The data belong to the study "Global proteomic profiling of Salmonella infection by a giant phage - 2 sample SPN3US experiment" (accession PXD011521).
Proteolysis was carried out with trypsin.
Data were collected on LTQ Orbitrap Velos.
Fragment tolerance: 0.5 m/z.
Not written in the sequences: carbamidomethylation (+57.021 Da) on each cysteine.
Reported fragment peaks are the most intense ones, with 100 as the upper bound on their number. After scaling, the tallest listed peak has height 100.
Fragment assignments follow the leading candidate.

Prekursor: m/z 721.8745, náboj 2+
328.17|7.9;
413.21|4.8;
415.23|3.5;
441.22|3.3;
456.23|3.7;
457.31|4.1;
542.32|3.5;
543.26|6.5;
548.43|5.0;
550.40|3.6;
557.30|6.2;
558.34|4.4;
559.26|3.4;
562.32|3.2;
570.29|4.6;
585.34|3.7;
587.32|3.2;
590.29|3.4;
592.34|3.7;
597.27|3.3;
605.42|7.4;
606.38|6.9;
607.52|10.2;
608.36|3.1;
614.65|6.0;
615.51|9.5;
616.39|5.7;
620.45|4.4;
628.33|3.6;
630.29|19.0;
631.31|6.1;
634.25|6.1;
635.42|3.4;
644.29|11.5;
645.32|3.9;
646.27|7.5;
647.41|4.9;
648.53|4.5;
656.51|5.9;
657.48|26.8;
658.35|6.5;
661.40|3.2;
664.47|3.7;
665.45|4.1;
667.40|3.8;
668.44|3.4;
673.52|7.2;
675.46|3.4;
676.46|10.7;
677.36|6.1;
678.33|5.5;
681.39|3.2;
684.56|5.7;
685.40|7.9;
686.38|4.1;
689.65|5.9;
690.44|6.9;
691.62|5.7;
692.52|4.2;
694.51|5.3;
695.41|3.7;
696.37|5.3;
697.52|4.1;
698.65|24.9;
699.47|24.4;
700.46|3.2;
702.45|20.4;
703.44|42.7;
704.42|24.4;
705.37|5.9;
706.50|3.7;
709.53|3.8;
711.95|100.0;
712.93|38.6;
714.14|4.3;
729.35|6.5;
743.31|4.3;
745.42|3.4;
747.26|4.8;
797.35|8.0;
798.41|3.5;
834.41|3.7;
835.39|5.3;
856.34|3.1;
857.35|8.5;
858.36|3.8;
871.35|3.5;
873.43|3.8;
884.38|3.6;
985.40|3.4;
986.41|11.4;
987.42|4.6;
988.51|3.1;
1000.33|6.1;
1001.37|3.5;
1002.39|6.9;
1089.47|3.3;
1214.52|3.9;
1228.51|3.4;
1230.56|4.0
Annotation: nothing assigned
Proposed peptide: unknown